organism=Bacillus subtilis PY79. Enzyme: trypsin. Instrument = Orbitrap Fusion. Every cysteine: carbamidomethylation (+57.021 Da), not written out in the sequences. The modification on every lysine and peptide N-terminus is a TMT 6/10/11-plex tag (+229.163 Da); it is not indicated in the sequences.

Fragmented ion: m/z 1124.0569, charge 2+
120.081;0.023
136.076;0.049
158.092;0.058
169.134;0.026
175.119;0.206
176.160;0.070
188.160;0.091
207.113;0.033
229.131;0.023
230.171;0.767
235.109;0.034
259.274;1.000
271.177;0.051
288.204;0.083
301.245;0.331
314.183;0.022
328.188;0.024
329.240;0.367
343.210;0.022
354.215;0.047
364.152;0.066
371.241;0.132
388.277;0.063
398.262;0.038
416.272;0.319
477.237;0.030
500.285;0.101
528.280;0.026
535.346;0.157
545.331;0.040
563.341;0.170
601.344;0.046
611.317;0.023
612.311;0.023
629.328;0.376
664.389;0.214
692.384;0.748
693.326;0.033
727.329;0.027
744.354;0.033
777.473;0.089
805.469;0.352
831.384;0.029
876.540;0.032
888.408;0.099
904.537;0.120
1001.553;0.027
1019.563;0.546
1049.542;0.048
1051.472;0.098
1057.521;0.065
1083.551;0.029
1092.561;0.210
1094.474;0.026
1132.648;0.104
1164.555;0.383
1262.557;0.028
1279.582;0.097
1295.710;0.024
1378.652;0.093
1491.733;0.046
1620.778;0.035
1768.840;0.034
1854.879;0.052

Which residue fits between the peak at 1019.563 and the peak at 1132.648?
A gap of 113.085 fits leucine or isoleucine (L/I), residue mass 113.084.

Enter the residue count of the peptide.
The peptide is 17 residues long.

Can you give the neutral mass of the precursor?
The value is 2246.099 Da, the product of (m/z − 1.00728) and 2.

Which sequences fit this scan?
VSFEIVDLYGSDEEM[Oxidation]LR (confidence 0.99)

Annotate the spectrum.
m/z 120.081: imm. F
m/z 136.076: imm. Y
m/z 158.092: y1-NH3
m/z 175.119: y1
m/z 207.113: internal SF-CO
m/z 230.171: tag ion
m/z 235.109: internal SF
m/z 271.177: y2-NH3
m/z 288.204: y2
m/z 301.245: a1
m/z 328.188: internal IVD
m/z 329.240: b1
m/z 364.152: internal SFE
m/z 371.241: y3-CH4SO
m/z 388.277: a2
m/z 398.262: b2-H2O
m/z 416.272: b2
m/z 477.237: internal SFEI
m/z 500.285: y4-CH4SO
m/z 535.346: a3
m/z 545.331: b3-H2O
m/z 563.341: b3
m/z 629.328: y5-CH4SO
m/z 664.389: a4
m/z 692.384: b4
m/z 693.326: y5
m/z 744.354: y6-CH4SO
m/z 777.473: a5
m/z 805.469: b5
m/z 831.384: y7-CH4SO
m/z 876.540: a6
m/z 888.408: y8-CH4SO
m/z 904.537: b6
m/z 1001.553: b7-H2O
m/z 1019.563: b7
m/z 1051.472: y9-CH4SO
m/z 1132.648: b8
m/z 1164.555: y10-CH4SO
m/z 1279.582: y11-CH4SO
m/z 1295.710: b9
m/z 1378.652: y12-CH4SO
m/z 1491.733: y13-CH4SO
m/z 1620.778: y14-CH4SO
m/z 1854.879: y16-CH4SO

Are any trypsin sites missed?
No, none.

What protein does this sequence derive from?
Surfactin synthase subunit 2 (srfAB, Q04747), residues 3195 to 3211.